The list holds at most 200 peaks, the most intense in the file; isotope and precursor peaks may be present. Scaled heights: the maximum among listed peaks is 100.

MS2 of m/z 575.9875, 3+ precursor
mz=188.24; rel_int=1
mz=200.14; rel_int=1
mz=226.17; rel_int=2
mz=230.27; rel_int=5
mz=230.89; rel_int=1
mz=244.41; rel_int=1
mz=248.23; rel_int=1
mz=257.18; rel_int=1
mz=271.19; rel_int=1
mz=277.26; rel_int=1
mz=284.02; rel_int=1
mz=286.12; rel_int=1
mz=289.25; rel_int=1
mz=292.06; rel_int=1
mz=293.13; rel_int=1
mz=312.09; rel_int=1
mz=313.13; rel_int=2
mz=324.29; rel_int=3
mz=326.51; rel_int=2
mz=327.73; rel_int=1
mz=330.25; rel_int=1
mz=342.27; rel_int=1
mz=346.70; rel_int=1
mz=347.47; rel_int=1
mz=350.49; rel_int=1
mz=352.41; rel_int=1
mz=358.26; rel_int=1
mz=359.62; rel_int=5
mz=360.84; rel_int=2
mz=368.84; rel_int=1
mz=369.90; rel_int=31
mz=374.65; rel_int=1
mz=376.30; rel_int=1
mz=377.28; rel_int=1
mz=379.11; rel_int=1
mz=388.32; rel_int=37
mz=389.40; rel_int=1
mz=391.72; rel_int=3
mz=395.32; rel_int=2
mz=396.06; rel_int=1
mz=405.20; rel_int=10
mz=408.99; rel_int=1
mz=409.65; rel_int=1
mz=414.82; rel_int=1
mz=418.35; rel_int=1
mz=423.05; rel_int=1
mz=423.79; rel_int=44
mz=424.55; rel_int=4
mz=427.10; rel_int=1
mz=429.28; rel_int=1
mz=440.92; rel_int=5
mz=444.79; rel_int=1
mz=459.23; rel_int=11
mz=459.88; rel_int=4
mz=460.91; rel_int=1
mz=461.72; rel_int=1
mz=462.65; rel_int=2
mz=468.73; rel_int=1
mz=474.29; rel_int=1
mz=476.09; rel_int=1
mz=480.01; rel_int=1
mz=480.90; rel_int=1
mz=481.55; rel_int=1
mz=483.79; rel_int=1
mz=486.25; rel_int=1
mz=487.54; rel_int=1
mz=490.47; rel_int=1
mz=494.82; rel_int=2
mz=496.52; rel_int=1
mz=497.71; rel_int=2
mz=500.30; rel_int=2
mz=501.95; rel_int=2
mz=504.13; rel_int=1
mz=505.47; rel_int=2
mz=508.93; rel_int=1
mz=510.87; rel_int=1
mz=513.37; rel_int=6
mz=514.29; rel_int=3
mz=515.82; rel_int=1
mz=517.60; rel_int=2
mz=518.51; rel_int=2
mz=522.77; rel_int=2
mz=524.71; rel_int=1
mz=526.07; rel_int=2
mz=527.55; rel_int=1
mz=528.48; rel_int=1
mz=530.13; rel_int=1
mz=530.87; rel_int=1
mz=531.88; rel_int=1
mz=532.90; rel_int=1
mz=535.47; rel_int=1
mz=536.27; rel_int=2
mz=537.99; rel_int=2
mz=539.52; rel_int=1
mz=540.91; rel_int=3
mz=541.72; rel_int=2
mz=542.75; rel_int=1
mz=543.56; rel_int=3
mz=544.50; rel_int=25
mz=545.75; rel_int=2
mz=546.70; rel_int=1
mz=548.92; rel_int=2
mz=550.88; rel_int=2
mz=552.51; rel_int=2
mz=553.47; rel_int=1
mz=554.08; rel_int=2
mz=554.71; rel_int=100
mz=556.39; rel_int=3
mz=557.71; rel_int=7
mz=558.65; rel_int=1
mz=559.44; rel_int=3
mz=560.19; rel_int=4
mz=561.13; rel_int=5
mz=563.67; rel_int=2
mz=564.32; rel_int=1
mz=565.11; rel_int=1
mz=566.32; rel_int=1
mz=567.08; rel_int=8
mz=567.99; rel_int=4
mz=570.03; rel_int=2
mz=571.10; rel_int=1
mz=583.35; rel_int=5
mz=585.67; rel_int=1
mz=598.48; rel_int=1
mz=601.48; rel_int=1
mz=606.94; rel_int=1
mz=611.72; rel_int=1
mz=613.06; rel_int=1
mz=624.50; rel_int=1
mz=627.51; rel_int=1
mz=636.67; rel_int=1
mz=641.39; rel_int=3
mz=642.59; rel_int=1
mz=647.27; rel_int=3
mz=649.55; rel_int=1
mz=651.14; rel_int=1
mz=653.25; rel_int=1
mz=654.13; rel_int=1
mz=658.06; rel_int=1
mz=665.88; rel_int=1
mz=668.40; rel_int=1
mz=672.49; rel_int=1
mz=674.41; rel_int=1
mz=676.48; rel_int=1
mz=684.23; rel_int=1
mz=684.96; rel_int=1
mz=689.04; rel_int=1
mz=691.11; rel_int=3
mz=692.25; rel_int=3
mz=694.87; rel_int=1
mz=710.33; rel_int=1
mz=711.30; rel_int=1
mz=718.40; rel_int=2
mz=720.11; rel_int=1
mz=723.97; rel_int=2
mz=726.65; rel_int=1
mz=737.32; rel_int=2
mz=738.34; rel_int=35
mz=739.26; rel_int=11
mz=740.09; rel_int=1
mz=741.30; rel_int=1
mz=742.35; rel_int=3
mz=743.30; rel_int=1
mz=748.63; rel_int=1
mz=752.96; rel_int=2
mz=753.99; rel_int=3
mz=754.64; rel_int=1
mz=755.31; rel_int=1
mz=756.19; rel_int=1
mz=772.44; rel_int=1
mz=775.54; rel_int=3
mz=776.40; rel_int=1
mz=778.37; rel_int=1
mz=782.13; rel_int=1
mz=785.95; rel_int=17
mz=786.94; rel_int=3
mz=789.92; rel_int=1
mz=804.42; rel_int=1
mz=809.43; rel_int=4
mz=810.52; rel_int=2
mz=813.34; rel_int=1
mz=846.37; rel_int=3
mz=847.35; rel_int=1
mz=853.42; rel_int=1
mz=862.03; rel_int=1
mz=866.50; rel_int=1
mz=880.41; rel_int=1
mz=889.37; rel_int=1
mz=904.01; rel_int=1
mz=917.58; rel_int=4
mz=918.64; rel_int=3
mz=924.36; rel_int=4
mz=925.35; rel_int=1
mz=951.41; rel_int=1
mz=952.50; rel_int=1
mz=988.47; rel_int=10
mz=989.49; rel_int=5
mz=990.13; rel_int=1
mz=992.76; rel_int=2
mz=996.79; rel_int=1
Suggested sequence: [TMT6plex]-QAAM[Oxidation]AGAAAPQK[TMT6plex]H
Posterior probability: 0.99
Mods: a TMT 6/10/11-plex tag on the N-terminus, oxidation on M4 and a TMT 6/10/11-plex tag on K12
Molecular formula: C68[13C]8H126N20[15N]2O21S
Explained intensity: 40%
Cleavages seen: 10 of 12
Source protein: Glutamine synthetase (PAPYR_6825, A0ABQ8UJ02)
Residues: 423-435
Species: Paratrimastix pyriformis
Ion assignments: y2 513.37, y3 641.39, y4 738.34, y4^2+ 369.90, y5 809.43, y5^2+ 405.20, y6^2+ 440.92, b3 500.30, b4 647.27, b5 718.40, b6^2+ 388.32, b7 846.37, b7^2+ 423.79, b8 917.58, b8^2+ 459.23, b9 988.47, b12^2+ 785.95, y3 M+1 642.59, y4 M+1 739.26, y5 M+1 810.52, b7 M+1 847.35, b8 M+1 918.64, b9 M+1 989.49

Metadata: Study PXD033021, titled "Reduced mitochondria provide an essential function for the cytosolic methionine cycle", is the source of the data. The analysed material came from Paratrimastix pyriformis. Conditions of this sample: material: cells; tmt channels: differential centrifugation subcellular fractions (LOPIT). The protease here was trypsin. The instrument was Orbitrap Fusion, and the fragmentation method was CID. Expect fragment mass errors of up to 0.5 m/z.